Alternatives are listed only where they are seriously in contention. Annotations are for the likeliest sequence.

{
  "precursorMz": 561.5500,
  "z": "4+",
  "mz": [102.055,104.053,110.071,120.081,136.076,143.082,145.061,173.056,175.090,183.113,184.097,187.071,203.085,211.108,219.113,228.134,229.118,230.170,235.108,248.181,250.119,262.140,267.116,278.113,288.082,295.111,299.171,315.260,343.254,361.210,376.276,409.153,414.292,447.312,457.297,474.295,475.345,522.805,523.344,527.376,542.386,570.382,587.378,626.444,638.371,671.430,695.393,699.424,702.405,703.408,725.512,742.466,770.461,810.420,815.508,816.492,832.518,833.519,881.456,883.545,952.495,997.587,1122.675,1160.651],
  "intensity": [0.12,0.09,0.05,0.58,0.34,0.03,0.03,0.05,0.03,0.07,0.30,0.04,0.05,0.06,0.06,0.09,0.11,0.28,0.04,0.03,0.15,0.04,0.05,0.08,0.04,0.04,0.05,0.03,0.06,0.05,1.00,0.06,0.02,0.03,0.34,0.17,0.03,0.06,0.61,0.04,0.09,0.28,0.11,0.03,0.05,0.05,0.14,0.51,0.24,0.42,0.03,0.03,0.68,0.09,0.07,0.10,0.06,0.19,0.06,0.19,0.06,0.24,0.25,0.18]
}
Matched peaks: 376.276: y1, 523.344: y2, 638.371: y3, 695.393: y4, 810.420: y5, 881.456: y6, 952.495: y7, 343.254: b1, 457.297: b2, 570.382: b3, 699.424: b4, 770.461: b5, 883.545: b6, 997.587: b7, 1160.651: b8, 315.260: a1, 542.386: a3, 671.430: a4, 742.466: a5, 143.082: internal-AA, 145.061: internal-DG-CO, 173.056: internal-DG, 175.090: internal-MA-CO, 187.071: internal-AD, 203.085: internal-MA, 228.134: internal-NL, 250.119: internal-NY-CO, 267.116: internal-YM-CO, 278.113: internal-NY, 288.082: internal-DGD, 295.111: internal-YM, 299.171: internal-AIN, 409.153: internal-NYM, 102.055: imm(E), 104.053: imm(M), 120.081: imm(F), 136.076: imm(Y), 230.170: whole tag
Candidate: [+229.1629]-LNLEAINYMAADGDFK[+229.1629] (firm, 99%)
Mods: a TMT 6/10/11-plex tag on the N-terminus and a TMT 6/10/11-plex tag on K16
Monoisotopic mass: 2242.1710 Da
Mass error: -0.0 ppm
Share of listed intensity explained: 72%
Protein match: Galectin-1 (LGALS1, P09382)
Location: 113-128
Protein's organism: Homo sapiens
Order not shown by the fragments: none

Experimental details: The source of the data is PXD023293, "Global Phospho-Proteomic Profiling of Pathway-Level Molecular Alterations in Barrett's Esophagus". Material from Homo sapiens was analysed. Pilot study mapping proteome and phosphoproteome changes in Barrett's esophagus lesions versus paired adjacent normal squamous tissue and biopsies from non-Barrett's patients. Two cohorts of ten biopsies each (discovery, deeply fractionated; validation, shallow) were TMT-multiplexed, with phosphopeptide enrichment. Cleavage enzyme: trypsin. Tandem mass spectra were obtained on Q Exactive HF-X. The software merged each recognised isotope cluster into one peak at charge 1.